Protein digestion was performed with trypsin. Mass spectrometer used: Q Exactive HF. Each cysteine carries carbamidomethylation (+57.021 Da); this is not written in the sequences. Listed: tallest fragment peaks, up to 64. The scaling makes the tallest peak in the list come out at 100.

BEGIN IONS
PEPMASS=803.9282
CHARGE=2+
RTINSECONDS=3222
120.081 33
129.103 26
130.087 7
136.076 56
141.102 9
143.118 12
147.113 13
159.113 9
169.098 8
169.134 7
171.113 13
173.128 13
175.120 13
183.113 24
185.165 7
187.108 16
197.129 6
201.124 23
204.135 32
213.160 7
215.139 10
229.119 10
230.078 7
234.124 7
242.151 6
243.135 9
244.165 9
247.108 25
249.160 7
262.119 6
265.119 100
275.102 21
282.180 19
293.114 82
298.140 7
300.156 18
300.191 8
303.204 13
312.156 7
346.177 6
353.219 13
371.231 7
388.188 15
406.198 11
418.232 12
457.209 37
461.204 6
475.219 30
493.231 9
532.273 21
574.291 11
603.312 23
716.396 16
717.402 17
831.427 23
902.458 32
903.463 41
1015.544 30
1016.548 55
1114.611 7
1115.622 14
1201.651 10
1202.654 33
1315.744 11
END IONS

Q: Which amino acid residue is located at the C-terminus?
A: Lysine, written K.

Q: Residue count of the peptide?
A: 15 residues long.

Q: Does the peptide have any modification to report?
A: Nope.

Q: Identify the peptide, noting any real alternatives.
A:
#1 EYLSVLADLANDVGK: 0.99

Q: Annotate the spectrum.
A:
- a2+, 265.119
- b2+, 293.114
- immonium Y, 136.076
- y9+, 902.458
- y2+, 204.135
- y10+, 1015.544
- b4-H2O+, 475.219
- y1-H2O+, 129.103
- int LS-H2O, 183.113
- y6+, 603.312
- int LS, 201.124
- y8+, 831.427
- y5+, 532.273
- b2-H2O+, 275.102
- int LSV-H2O, 282.180
- int LAD, 300.156
- y7+, 716.396
- y2-NH3+, 187.108
- b3-H2O+, 388.188
- y1+, 147.113
- y3+, 303.204
- int LS-CO, 173.128
- y4+, 418.232
- b3+, 406.198
- b5-H2O+, 574.291
- y12+, 1201.651
- int DL, 229.119
- b4+, 493.231
- int LSV, 300.191
- int VL, 213.160
- int ND, 230.078
- y1-NH3+, 130.087
- int VL-CO, 185.165
- y11+, 1114.611
- int SVLA, 371.231

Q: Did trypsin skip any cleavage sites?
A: No, none.

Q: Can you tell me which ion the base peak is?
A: That peak, m/z 265.119, is a2+: the first 2 residues (EY), charge 1+, minus CO.